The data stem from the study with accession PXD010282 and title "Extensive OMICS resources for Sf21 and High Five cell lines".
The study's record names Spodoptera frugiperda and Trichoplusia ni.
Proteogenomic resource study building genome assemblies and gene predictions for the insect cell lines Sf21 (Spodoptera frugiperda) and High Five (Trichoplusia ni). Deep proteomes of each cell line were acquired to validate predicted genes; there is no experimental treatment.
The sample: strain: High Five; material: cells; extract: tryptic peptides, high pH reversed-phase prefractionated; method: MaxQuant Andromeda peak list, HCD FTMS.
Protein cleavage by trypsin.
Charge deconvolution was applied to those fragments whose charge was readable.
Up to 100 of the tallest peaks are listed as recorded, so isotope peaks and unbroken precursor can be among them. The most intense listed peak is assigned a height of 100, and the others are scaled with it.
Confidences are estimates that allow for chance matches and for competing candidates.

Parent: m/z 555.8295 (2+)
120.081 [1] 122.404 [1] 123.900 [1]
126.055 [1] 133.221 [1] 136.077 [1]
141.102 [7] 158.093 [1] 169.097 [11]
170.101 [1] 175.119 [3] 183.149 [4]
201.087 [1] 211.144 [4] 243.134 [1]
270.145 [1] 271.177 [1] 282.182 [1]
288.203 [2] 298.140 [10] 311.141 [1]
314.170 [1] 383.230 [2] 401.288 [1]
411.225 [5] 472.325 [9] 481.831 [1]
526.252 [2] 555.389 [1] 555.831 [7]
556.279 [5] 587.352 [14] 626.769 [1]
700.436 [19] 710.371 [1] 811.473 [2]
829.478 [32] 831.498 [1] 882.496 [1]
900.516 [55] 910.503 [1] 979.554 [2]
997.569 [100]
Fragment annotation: [(175.119, "y1 +R"), (288.203, "y2 +L"), (401.288, "y3 +L"), (472.325, "y4 +A"), (587.352, "y5 +D"), (700.436, "y6 +L"), (829.478, "y7 +E"), (900.516, "y8 +A"), (997.569, "y9 +P"), (211.144, "b2 +IP"), (282.182, "b3 +A"), (411.225, "b4 +E"), (710.371, "b7 +LDA"), (158.093, "y1-NH3"), (271.177, "y2-NH3"), (811.473, "y7-H2O"), (979.554, "y9-H2O"), (183.149, "a2"), (383.230, "a4"), (555.831, "precursor++"), (141.102, "internal PA-CO"), (169.097, "internal PA"), (201.087, "internal AE"), (243.134, "internal EL"), (298.140, "internal PAE"), (314.170, "internal AEL"), (526.252, "internal PAELD"), (170.101, "internal PA 13C")]
Rank 1: IPAELDALLR [firm]
PTMs: none
Molecular formula: C50H87N13O15
Precursor mass error: -0.0 ppm
Matched intensity: 97%
Bonds covered: 9 of 9
From protein: SH3 and multiple ankyrin repeat domains protein 3 (LOC113501644, A0A7E5WDW5)
Taxon: Trichoplusia ni
Observed mass: 1109.644 Da